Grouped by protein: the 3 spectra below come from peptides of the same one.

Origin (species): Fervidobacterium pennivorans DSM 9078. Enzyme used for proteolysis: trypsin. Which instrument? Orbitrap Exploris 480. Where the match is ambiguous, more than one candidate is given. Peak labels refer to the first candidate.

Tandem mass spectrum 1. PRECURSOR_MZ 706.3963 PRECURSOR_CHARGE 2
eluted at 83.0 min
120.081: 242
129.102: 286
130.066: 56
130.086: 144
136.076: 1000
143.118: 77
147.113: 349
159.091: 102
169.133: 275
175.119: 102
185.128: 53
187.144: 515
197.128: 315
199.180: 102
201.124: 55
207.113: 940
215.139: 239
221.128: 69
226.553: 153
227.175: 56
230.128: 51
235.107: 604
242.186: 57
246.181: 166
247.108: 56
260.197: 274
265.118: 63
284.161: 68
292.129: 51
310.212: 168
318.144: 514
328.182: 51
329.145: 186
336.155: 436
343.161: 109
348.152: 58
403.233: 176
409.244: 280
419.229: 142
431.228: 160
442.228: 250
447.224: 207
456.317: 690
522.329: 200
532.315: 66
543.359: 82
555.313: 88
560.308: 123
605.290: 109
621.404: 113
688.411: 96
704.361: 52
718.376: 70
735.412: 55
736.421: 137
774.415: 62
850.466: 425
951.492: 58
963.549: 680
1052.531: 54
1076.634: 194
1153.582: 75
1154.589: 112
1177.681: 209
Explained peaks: 147.113 y(1) +K, 246.181 y(2) +V, 409.244 y(3) +Y, 522.329 y(4) +L, 736.421 y(6) +DV, 850.466 y(7) +N, 963.549 y(8) +I, 1076.634 y(9) +I, 1177.681 y(10) +T, 235.107 b(2) +AY, 336.155 b(3) +T, 129.102 y(1)-H2O, 130.086 y(1)-NH3, 318.144 b(3)-H2O, 431.228 b(4)-H2O, 207.113 a(2), 187.144 internal TI-CO, 197.128 internal TI-H2O, 199.180 internal II-CO, 215.139 internal TI, 227.175 internal II, 247.108 internal YT-H2O, 265.118 internal YT, 329.145 internal NDV, 343.161 internal IND, 442.228 internal INDV, 136.076 immonium Y
Peptide matches:
- AYTIINDVLYVK (prob. 99%)

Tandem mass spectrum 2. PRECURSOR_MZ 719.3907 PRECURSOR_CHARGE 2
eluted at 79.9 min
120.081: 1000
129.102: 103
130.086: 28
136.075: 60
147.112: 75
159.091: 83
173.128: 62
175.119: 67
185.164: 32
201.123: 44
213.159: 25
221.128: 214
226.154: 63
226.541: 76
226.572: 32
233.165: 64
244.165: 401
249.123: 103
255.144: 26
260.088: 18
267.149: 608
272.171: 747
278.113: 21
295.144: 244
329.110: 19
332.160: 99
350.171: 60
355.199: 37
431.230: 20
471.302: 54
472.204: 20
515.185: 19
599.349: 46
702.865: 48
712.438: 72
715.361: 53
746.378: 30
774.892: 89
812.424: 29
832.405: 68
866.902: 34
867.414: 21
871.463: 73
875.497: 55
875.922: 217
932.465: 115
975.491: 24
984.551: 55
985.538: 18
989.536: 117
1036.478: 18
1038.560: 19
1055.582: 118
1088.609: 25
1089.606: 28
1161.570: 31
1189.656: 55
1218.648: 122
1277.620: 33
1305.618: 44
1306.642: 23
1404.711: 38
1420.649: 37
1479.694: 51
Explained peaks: 175.119 y(1) +R, 272.171 y(2) +P, 599.349 y(5) +IVD, 712.438 y(6) +I, 875.497 y(7) +Y, 989.536 y(8) +N, 1088.609 y(9) +V, 1189.656 y(10) +T, 249.123 b(2) +TF, 350.171 b(3) +T, 255.144 y(2)-NH3, 332.160 b(3)-H2O, 431.230 b(4)-H2O, 221.128 a(2), 173.128 internal TV-CO, 185.164 internal IV-CO, 201.123 internal TV, 213.159 internal IV, 278.113 internal NY, 120.081 immonium F, 136.075 immonium Y, 1089.606 y(9) 13C
Peptide matches:
- TFTVNYIIVDPR (prob. 99%)
Likely also present: FFLSDGSWYAIRPSGTEPK/3 at m/z 720.02, with 147.112 y(1), 244.165 y(2), 295.144 b(2), 715.361 y(7), 871.463 y(8), 984.551 y(9), 1055.582 y(10), 1218.648 y(11)

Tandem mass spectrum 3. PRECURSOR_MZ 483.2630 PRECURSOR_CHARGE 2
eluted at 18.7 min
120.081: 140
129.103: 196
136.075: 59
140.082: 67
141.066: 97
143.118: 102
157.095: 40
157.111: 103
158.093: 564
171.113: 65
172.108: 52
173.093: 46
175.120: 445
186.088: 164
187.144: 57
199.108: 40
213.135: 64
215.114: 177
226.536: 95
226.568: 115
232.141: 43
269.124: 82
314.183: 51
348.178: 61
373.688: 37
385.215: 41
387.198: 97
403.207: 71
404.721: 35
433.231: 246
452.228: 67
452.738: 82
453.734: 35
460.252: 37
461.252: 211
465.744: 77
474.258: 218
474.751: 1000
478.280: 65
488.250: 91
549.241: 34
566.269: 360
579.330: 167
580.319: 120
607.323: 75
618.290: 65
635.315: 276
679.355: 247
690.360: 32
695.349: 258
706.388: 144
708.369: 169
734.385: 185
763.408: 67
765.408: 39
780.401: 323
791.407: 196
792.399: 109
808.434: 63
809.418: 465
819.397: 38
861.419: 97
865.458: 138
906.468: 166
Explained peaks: 175.120 y(1) +R, 232.141 y(2) +G, 478.280 y(4) +FV, 579.330 y(5) +T, 708.369 y(6) +E, 809.418 y(7) +T, 387.198 b(3) +RTE, 488.250 b(4) +T, 635.315 b(5) +F, 734.385 b(6) +V, 791.407 b(7) +G, 157.111 y(1)-H2O, 158.093 y(1)-NH3, 215.114 y(2)-NH3, 314.183 y(3)-NH3, 461.252 y(4)-NH3, 690.360 y(6)-H2O, 792.399 y(7)-NH3, 618.290 b(5)-NH3, 460.252 a(4), 607.323 a(5), 706.388 a(6), 763.408 a(7), 474.258 p-H2O^2, 474.751 p-NH3^2, 120.081 immonium F
Peptide matches:
- RTETFVGR (prob. 99%)
Likely also present: NATIYNNR/2 at m/z 483.25, with 186.088 b(2), 403.207 y(3), 566.269 y(4), 679.355 y(5), 780.401 y(6)

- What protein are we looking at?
  Periplasmic protein (DUF2233) (Ferpe_0083, H9U9Q2).

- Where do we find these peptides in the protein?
  AYTIINDVLYVK (87-98), RTETFVGR (216-223), TFTVNYIIVDPR (224-235).

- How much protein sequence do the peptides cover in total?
  The coverage comes to 32 of 525 residues, or 6%.